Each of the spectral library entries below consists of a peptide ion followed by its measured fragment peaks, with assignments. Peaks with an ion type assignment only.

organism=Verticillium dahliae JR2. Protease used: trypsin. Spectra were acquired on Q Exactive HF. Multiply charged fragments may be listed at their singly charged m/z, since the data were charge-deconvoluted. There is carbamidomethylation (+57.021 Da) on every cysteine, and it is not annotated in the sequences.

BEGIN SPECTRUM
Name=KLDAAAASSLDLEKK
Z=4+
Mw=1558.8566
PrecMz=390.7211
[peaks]
129.102 (73) <y1-H2O>
130.087 (26) <y1-NH3>
147.113 (38) <y1>
257.197 (7) <y2-H2O>
275.208 (51) <y2>
300.154 (5) <internal LDA>
316.149 (15) <internal SLD>
339.202 (7) <b3-H2O>
357.214 (12) <b3>
373.226 (14) <y6 2+>
386.237 (5) <y3-H2O>
400.257 (15) <a4>
404.250 (8) <y3>
410.238 (18) <b4-H2O>
411.224 (6) <b4-NH3>
428.252 (100) <b4>
451.254 (5) <y8-H2O 2+>
471.293 (19) <a5>
481.273 (6) <b5-H2O>
499.285 (66) <b5>
517.336 (31) <y4>
542.328 (7) <a6>
570.326 (41) <b6>
632.362 (91) <y5>
745.445 (35) <y6>
832.478 (67) <y7>
919.512 (95) <y8>
990.543 (28) <y9>
END SPECTRUM
ID confidence: 0.99